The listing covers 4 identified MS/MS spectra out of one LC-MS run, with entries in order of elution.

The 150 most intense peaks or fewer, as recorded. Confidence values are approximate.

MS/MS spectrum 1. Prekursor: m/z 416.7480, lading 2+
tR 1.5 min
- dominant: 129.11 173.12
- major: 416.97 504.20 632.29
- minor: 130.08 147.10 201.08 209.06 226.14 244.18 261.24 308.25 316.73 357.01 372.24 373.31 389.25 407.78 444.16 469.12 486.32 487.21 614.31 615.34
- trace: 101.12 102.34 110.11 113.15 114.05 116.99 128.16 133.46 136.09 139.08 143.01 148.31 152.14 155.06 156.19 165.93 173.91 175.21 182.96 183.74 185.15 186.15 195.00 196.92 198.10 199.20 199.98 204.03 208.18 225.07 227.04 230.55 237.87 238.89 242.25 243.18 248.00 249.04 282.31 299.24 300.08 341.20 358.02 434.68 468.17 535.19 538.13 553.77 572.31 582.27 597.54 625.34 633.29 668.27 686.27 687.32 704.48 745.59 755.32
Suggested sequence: SLKDKNK
Assignment confidence: firm
Observed mass: 831.481 Da; Order not fixed by the main ion series: none
Fragment assignments:
147.10 y1 +K
261.24 y2 +N
389.25 y3 +K
504.20 y4 +D
632.29 y5 +K
316.73 y5^2+
373.31 y6^2+ +L
201.08 b2 +SL
444.16 b4 +KD
129.11 y1-18
243.18 y2-18
372.24 y3-17
486.32 y4-18
614.31 y5-18
173.12 a2
407.78 precursor-18^2+
633.29 y5 M+1

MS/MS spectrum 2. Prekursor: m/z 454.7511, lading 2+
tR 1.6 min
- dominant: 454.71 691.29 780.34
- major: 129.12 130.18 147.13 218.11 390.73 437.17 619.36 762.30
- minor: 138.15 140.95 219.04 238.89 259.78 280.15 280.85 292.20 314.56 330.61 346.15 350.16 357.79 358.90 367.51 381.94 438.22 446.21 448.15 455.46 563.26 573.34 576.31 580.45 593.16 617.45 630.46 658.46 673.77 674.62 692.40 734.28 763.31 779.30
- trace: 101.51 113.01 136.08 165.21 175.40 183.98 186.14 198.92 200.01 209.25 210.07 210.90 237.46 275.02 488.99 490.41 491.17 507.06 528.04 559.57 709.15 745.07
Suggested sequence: KYRQDAK
Assignment confidence: firm
Observed mass: 907.488 Da; Order not fixed by the main ion series: none
Fragment assignments:
147.13 y1 +K
218.11 y2 +A
780.34 y6
390.73 y6^2+
292.20 b2 +KY
448.15 b3 +R
576.31 b4 +Q
691.29 b5 +D
346.15 b5^2+
762.30 b6 +A
129.12 y1-18
275.02 b2-17
136.08 imm(Y)
692.40 b5 M+1

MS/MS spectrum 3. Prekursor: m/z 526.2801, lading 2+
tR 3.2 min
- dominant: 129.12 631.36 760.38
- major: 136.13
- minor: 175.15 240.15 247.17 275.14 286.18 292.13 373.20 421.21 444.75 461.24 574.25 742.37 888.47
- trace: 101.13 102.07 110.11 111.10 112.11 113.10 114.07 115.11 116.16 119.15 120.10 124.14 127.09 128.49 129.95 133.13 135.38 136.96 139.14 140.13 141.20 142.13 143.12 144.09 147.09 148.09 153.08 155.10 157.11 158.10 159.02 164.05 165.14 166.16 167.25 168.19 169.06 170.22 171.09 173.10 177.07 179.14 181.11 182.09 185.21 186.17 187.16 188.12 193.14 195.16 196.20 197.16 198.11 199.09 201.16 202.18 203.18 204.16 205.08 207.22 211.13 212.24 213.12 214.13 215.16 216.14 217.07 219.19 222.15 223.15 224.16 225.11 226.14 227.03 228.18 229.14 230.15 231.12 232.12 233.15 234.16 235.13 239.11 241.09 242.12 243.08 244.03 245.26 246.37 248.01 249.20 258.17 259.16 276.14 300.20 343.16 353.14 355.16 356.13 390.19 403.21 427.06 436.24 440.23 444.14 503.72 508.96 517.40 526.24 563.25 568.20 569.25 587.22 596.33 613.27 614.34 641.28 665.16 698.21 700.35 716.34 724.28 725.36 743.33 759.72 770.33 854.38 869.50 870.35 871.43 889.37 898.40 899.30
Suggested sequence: YKEGLANTR
Assignment confidence: firm
Observed mass: 1050.546 Da; Order not fixed by the main ion series: G4-L5
Fragment assignments:
175.15 y1 +R
276.14 y2 +T
390.19 y3 +N
461.24 y4 +A
631.36 y6 +GL
760.38 y7 +E
888.47 y8 +K
444.75 y8^2+
292.13 b2 +YK
421.21 b3 +E
258.17 y2-18
259.16 y2-17
373.20 y3-17
742.37 y7-18
275.14 b2-17
889.37 y8 M+1

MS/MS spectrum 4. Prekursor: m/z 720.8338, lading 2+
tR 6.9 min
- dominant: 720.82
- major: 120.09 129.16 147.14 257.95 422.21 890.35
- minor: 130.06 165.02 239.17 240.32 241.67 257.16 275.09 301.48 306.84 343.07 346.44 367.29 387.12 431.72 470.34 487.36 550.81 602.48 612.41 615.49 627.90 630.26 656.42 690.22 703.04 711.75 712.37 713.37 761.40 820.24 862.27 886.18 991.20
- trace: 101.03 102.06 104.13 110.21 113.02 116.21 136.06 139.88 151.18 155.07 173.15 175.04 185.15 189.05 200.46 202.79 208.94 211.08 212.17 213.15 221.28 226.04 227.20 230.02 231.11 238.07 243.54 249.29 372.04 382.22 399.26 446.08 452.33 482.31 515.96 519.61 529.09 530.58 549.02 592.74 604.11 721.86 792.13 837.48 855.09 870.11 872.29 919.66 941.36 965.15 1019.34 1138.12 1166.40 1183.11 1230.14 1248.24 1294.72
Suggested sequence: ERLAC(+57.02)MEEFQK
Assignment confidence: good
Observed mass: 1439.653 Da; Order not fixed by the main ion series: R2-L3
Fragment assignments:
147.14 y1 +K
275.09 y2 +Q
422.21 y3 +F
656.42 y10^2+
399.26 b3 +ERL
470.34 b4 +A
630.26 b5 +C(+57.02)
761.40 b6 +M
890.35 b7 +E
1019.34 b8 +E
1166.40 b9 +F
129.16 y1-18
257.16 y2-18
382.22 b3-17
452.33 b4-18
612.41 b5-18
872.29 b7-18
102.06 a1
257.95 a2
711.75 precursor-18^2+
104.13 imm(M)
120.09 imm(F)

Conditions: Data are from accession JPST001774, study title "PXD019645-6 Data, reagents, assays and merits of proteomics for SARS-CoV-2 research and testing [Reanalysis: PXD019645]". The protein sample was treated with trypsin for digestion. Analysis was carried out on Orbitrap Fusion Lumos. Fragment masses are of low resolution, good to about 0.5 m/z.